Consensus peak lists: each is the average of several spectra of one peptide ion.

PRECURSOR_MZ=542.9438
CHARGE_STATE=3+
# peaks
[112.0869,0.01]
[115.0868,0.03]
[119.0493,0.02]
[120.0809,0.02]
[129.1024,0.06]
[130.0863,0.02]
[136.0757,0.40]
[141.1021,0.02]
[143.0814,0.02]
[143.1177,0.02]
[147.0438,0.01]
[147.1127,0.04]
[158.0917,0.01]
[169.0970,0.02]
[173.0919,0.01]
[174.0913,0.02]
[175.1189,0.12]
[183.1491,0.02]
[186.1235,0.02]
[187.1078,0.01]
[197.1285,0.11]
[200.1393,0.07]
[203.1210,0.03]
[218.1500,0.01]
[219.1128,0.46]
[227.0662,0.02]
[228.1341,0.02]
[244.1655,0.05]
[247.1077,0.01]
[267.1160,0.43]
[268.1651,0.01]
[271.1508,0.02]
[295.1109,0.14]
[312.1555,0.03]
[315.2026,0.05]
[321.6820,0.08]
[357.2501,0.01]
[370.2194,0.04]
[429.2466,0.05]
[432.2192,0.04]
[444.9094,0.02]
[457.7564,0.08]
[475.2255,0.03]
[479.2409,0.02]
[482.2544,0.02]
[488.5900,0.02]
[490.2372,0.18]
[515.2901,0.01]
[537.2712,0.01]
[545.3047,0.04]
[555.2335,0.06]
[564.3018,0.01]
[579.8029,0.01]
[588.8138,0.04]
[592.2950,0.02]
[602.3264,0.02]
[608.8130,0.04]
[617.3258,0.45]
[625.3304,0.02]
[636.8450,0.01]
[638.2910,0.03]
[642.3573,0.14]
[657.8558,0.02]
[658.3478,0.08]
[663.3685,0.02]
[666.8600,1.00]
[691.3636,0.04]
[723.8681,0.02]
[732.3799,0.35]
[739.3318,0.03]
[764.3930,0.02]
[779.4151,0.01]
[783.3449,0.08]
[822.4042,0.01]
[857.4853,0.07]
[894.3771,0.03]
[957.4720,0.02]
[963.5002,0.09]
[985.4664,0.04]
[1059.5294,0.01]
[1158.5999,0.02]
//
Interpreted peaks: y1 +R 175.1189; y3 +QE 432.2192; y4 +L 545.3047; y5 +P 642.3573; y5++ 321.6820; y6 +H 779.4151; y8 +PS 963.5002; y8++ 482.2544; y10++ +GR 588.8138; y11++ +G 617.3258; y12++ +V 666.8600; y12+++ 444.9094; y13++ +M 732.3799; y13+++ 488.5900; b2 +YM 295.1109; b9 985.4664; y1-NH3 158.0917; y5-NH3 625.3304; y11-NH3++ 608.8130; y12-H2O++ 657.8558; y12-NH3++ 658.3478; y13-NH3++ 723.8681; a2 267.1160; a9 957.4720; prec-NH3+++ 537.2712; int GGR 271.1508; int VGGR 370.2194; imm(R-NH3) 112.0869; imm(Y) 136.0757
Plausible peptides: {"YMVGGRPSHPLQER": "99%"}
Modifications: none | Chemical formula: C70H111N23O20S | Theoretical neutral mass: 1625.8096 Da | Share of listed intensity explained: 64% | Cleavages seen: 10 of 13 | Protein: L-threonine dehydratase biosynthetic IlvA (ilvA, P04968) | Position in protein: 421-434 | Taxon: Escherichia coli

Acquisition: The analysed material came from Escherichia coli. Method used for fragmentation: HCD.